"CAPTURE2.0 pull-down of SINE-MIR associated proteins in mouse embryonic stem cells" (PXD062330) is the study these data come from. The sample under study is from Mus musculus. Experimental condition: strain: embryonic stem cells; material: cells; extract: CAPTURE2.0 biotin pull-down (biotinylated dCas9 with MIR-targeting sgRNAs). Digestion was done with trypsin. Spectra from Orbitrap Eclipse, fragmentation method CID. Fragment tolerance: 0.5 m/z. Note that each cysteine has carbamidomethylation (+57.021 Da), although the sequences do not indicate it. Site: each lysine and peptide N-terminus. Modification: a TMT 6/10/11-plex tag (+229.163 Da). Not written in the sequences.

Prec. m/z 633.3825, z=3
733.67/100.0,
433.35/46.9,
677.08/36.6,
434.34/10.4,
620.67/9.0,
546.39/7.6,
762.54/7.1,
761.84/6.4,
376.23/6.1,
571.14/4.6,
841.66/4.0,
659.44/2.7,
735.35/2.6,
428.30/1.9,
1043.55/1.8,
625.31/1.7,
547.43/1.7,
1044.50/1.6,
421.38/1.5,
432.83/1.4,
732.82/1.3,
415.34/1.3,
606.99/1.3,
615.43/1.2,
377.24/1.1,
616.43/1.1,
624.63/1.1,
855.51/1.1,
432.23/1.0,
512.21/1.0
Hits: {"QEQLISDPVLLGK": 0.99}
PTMs: only the fixed ones
Calculated monoisotopic mass: 1897.1290 Da
Intensity explained: 86%
Order not shown by the fragments: Q1-I5, S6-P8
Peak identities:
733.67/100.0 b(11)++,
433.35/46.9 y(2)+,
677.08/36.6 b(10)++,
434.34/10.4 y(2)+ iso1,
620.67/9.0 b(9)++,
546.39/7.6 y(3)+,
762.54/7.1 none,
761.84/6.4 none,
376.23/6.1 y(1)+,
571.14/4.6 b(8)++,
841.66/4.0 b(5)+,
659.44/2.7 y(4)+,
735.35/2.6 none,
428.30/1.9 none,
1043.55/1.8 none,
625.31/1.7 none,
547.43/1.7 y(3)+ iso1,
1044.50/1.6 none,
421.38/1.5 none,
432.83/1.4 none,
732.82/1.3 none,
415.34/1.3 none,
606.99/1.3 none,
615.43/1.2 none,
377.24/1.1 y(1)+ iso1,
616.43/1.1 none,
624.63/1.1 none,
855.51/1.1 none,
432.23/1.0 none,
512.21/1.0 none